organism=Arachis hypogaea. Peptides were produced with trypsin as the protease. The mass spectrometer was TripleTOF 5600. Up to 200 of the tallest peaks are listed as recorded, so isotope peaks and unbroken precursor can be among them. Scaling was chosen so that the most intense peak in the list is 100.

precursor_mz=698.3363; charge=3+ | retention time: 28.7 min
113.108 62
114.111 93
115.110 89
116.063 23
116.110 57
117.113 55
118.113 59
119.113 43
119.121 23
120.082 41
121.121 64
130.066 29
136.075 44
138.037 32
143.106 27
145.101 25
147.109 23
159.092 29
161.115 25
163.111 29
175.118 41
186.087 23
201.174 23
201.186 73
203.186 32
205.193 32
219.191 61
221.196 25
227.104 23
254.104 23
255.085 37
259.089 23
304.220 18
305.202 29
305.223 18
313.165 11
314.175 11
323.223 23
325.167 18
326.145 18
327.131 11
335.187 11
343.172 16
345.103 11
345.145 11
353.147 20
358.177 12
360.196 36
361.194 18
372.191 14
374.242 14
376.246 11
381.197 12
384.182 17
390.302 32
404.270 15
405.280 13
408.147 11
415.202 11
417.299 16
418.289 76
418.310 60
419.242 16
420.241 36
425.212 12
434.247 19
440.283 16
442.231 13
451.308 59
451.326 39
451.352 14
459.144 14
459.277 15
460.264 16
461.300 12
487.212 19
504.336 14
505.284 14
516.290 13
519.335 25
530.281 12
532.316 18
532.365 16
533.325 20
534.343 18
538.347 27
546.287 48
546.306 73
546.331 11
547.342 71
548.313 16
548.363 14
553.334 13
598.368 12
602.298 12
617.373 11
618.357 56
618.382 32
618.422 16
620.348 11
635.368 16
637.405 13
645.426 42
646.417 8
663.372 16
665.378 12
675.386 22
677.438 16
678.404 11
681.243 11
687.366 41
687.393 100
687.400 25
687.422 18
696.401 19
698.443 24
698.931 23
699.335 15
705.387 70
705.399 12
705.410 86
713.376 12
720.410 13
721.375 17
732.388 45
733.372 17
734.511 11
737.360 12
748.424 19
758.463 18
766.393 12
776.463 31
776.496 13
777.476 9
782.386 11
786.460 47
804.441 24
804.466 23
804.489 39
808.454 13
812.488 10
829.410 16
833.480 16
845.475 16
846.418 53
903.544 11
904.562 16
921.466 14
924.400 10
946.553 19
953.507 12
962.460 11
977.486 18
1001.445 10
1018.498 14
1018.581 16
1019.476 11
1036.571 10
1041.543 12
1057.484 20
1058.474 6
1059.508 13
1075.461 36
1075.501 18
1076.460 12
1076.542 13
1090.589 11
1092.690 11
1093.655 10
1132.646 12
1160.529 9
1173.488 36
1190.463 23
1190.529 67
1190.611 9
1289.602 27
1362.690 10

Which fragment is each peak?
y1+ +R = 175.118, y3+ +GQ = 360.196, y4+ +V = 459.277, y5+ +S = 546.306, y6+ +W = 732.388, y7+ +N = 846.418, y9+ +GD = 1018.498, y10+ +G = 1075.501, y11+ +D = 1190.529, y12+ +V = 1289.602, b1+ +[+304.2054]-L = 418.289, b2+ +E = 547.342, b3+ +A = 618.382, b4+ +S = 705.410, b5+ +V = 804.466, b6+ +V = 903.544, b7+ +D = 1018.581, b9+ +GG = 1132.646, y3-NH3+ = 343.172, y6-NH3++ = 358.177, y7-NH3+ = 829.410, y7-NH3++ = 415.202, y9-NH3+ = 1001.445, y10-H2O+ = 1057.484, y10-NH3+ = 1058.474, y11-NH3+ = 1173.488, b4-H2O+ = 687.400, b5-H2O+ = 786.460, a1+ = 390.302, a2+ = 519.335, a5+ = 776.496, internal VVD = 314.175, internal DGGD = 345.103, internal SVGQ = 372.191, Imm-W = 159.092, reporter = 113.108, reporter = 114.111, reporter = 115.110, reporter = 116.110, reporter = 117.113, reporter = 118.113, reporter = 119.113, reporter = 119.121, reporter = 121.121, y3+ M+1 = 361.194

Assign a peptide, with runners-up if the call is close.
[+304.2054]-LEASVVDGGDNWSVGQR
Conf.: confident

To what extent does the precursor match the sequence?
The m/z should be 698.3570 in theory, so the error is -29.7 ppm.

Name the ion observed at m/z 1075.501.
Peak at m/z 1075.501, assigned y10+: the last 10 residues (GGDNWSVGQR), charge 1+.

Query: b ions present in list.
b1, b2, b3, b4, b5, b6, b7 and b9.

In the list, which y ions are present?
y1, y3, y4, y5, y6, y7, y9, y10, y11 and y12.